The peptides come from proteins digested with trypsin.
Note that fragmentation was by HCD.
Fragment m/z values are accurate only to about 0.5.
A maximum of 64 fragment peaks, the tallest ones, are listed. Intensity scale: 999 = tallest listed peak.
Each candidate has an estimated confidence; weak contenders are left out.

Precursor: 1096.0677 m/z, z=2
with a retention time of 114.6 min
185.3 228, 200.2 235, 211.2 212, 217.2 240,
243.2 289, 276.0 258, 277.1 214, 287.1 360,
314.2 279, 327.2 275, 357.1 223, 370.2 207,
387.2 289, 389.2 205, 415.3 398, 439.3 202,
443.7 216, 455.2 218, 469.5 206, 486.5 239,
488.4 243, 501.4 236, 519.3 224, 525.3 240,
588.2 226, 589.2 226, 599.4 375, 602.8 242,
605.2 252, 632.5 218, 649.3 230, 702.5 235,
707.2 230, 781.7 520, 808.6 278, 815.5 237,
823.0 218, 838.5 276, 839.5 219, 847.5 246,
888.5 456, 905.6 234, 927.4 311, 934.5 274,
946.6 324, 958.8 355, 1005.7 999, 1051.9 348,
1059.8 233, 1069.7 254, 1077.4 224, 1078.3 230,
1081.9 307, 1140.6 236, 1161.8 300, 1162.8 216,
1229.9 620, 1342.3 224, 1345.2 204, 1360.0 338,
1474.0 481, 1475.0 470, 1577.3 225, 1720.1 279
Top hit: FQPVFVDEPSVEDTISILR (strong, 90%)
Mods: none; Molecular formula: C100H155N23O32; Monoisotopic mass: 2190.1208 Da; Mass error: -0.0 ppm; Bonds covered: 8 of 18; Protein match: Chaperone protein ClpB (clpB, Q9RVI3); Residues: 324-342; Species: Deinococcus radiodurans; Residues the ladder does not order: F1-Q2, P3-V4, F5-V6, D7-E8, S10-V11, E12-D13, T14-I15, S16-R19
Peak annotations:
488.4 → y4
702.5 → y6
946.6 → y8
1229.9 → y11
1474.0 → y13
1720.1 → y15
958.8 → y17^2
1059.8 → b9
455.2 → b4-NH3
815.5 → b7-H2O
934.5 → a8
1475.0 → y13 isotope